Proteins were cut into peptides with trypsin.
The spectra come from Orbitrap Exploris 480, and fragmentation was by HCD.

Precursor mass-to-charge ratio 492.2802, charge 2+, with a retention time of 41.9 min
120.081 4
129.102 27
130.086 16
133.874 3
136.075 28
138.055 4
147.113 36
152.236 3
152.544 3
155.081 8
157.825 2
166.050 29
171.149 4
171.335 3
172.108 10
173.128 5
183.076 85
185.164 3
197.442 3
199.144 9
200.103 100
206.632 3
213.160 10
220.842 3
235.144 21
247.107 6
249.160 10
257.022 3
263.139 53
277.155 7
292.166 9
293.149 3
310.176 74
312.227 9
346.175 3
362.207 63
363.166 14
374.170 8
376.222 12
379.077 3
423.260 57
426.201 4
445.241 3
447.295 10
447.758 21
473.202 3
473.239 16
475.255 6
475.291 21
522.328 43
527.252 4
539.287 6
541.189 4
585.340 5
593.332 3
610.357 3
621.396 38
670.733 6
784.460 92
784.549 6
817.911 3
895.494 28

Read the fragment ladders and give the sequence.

Precursor neutral mass is 982.546 Da (m/z 492.2802, charge state 2+).

y series, read from the C-terminus, starting from water plus a proton (19.018):
y1 147.113: +128.095 = K
y2 310.176: +163.063 = Y
y3 423.260: +113.084 = L/I
y4 522.328: +99.068 = V
y5 621.396: +99.068 = V
y6 784.460: +163.064 = Y
What is left from the last y ion to MH+: 199.09 = perhaps A + Q (order unknown)

Series: b; read from: N-terminus; start: a proton (1.007):
b2 200.103: +199.096 = perhaps A + Q (order unknown)
b3 363.166: +163.063 = Y

From these steps alone: <199.096>YVVLYK. Each L may be isoleucine.

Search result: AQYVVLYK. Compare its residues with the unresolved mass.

199.096 = AQ (calculated 199.096)
Total: 982.549 Da calculated, 982.546 Da from the precursor.

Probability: 0.99
Fragment matches: 147.113 (y1) | 310.176 (y2) | 423.260 (y3) | 522.328 (y4) | 621.396 (y5) | 784.460 (y6) | 200.103 (b2) | 363.166 (b3) | 129.102 (y1-H2O) | 130.086 (y1-NH3) | 292.166 (y2-H2O) | 293.149 (y2-NH3) | 895.494 (y7-NH3) | 183.076 (b2-NH3) | 172.108 (a2) | 171.149 (int. VV-CO) | 185.164 (int. VL-CO) | 199.144 (int. VV) | 213.160 (int. VL) | 235.144 (int. YV-CO) | 249.160 (int. LY-CO) | 263.139 (int. YV) | 277.155 (int. LY) | 312.227 (int. VVL) | 362.207 (int. YVV) | 376.222 (int. VLY) | 475.291 (int. YVVL) | 136.075 (immonium Y)